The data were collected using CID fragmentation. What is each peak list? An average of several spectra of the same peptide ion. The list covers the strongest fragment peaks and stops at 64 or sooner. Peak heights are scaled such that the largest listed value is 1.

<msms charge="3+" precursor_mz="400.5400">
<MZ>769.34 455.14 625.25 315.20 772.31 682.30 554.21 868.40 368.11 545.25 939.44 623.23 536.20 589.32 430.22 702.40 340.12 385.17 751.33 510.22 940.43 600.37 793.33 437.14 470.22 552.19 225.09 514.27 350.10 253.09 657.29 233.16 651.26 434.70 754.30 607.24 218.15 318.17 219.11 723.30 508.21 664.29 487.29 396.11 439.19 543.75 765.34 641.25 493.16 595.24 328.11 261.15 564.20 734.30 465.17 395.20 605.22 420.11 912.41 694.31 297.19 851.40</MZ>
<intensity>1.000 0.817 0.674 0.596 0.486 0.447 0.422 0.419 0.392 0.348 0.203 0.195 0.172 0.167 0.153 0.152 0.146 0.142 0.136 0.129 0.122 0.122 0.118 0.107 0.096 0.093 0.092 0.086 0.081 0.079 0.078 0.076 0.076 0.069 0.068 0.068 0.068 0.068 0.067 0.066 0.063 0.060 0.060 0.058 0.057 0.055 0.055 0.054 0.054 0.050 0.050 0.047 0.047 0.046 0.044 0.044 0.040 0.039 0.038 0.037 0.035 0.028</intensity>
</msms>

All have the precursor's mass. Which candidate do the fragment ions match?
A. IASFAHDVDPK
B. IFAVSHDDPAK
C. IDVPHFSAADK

B (IFAVSHDDPAK). b and y ions that find a matching peak: 1 for A, 13 for B and 1 for C.

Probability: 0.99
Labelled peaks:
218.15 → y2
315.20 → y3
430.22 → y4
545.25 → y5
682.30 → y6
769.34 → y7
385.17 → y7^2+
868.40 → y8
434.70 → y8^2+
939.44 → y9
470.22 → y9^2+
543.75 → y10^2+
261.15 → b2
297.19 → y3-H2O
664.29 → y6-H2O
751.33 → y7-H2O
233.16 → a2
318.17 → int. FAV
328.11 → int. DDP
340.12 → int. SHD
368.11 → int. HDD
395.20 → int. AVSH
439.19 → int. VSHD
455.14 → int. SHDD
465.17 → int. HDDP
940.43 → y9 13C